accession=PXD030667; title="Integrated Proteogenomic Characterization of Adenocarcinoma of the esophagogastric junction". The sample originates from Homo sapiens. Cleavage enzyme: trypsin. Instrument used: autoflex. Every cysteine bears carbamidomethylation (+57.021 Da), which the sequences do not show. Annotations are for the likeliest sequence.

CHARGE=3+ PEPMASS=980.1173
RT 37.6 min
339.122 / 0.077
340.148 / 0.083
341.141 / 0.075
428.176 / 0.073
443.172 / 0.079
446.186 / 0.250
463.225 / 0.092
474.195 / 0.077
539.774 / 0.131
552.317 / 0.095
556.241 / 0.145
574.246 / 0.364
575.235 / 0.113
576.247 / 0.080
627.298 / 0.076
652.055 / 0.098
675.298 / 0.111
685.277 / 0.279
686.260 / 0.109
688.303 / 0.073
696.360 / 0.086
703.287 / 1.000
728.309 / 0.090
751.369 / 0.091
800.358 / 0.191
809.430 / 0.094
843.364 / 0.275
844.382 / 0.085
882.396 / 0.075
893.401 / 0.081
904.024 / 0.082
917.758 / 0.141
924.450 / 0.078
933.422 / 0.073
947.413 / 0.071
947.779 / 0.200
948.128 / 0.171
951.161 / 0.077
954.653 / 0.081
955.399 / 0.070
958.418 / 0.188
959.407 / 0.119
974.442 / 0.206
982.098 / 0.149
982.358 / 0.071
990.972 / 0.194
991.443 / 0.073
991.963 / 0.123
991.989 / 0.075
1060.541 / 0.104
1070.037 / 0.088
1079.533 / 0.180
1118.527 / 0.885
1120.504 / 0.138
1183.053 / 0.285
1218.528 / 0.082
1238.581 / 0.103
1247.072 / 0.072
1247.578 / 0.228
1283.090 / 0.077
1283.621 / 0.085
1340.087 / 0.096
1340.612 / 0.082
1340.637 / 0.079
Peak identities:
ion	m/z
y5	696.360
y9++	539.774
y14++	843.364
y17++ +PVV	990.972
y20++ +PAS	1118.527
y21++ +E	1183.053
y22++ +Q	1247.072
y24++ +DA	1340.087
b5	446.186
b6 +Q	574.246
b7 +E	703.287
b8 +P	800.358
b10 +AS	958.418
b14	1340.637
y9-H2O	1060.541
y16-H2O++	933.422
y22-NH3++	1238.581
b5-H2O	428.176
b6-H2O	556.241
b7-H2O	685.277
b7-NH3	686.260
a7	675.298
parent-NH3+++	974.442
Sequence: TSADAQEPASPVVSPQQS(+79.97)PPTSPHTWR
Reliability: about even
Could also be: TSADAQEPASPVVSPQQSPPTS(+79.97)PHTWR - less likely; TSADAQEPASPVVS(+79.97)PQQSPPTSPHTWR - less likely
The fragments leave the site open.
Source protein: RalBP1-associated Eps domain-containing protein 1 (REPS1, Q96D71)
Protein positions: 153-179
Taxon: Homo sapiens